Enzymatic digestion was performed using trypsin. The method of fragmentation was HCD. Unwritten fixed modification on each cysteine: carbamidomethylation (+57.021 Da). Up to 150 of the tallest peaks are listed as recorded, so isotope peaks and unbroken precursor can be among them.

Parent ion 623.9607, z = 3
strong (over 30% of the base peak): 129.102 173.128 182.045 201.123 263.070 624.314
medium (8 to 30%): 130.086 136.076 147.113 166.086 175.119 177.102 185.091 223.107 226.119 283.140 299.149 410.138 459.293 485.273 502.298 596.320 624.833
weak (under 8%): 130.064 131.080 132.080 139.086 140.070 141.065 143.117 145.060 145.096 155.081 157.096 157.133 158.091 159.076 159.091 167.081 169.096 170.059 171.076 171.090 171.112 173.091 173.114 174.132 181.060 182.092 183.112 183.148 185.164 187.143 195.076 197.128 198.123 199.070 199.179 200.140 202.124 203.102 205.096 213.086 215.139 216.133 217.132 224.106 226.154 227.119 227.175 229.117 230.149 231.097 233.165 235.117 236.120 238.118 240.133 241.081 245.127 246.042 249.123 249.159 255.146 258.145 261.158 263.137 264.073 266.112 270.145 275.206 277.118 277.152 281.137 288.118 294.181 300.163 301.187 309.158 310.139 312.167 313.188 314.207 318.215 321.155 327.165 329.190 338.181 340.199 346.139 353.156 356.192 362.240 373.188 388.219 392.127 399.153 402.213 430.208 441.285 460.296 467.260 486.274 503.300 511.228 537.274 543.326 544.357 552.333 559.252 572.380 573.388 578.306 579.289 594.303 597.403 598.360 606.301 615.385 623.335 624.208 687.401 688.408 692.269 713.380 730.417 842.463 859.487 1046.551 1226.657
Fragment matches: none made
Leading candidate: no reliable match
Neutral mass: 1868.860 Da